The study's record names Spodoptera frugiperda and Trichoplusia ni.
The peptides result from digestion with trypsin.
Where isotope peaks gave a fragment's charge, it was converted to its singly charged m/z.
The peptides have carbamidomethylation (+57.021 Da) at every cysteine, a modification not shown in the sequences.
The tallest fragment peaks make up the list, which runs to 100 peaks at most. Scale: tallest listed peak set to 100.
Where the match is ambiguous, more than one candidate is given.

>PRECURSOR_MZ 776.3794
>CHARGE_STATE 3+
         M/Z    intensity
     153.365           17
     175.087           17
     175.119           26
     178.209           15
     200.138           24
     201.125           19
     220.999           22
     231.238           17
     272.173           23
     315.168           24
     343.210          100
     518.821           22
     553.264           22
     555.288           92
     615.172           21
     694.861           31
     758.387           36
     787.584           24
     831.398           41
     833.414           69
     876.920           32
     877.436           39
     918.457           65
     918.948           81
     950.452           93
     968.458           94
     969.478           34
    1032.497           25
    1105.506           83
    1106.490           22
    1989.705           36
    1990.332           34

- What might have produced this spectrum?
  LSNIM[Oxidation]SNYGLLHHFEPDAPR
Match probability: 99%
Lower-ranked matches: none found

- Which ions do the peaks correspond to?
  175.119 is y1, 272.173 is y2, 343.210 is y3, 555.288 is y5, 831.398 is y7, 968.458 is y8, 1105.506 is y9, 553.264 is y9 2+, 694.861 is y12 2+, 833.414 is y14 2+, 876.920 is y15 2+, 950.452 is y16 2+, 201.125 is b2, 315.168 is b3

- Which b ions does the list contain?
  b2 and b3.

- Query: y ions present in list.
  y1, y2, y3, y5, y7, y8, y9, y12, y14, y15 and y16.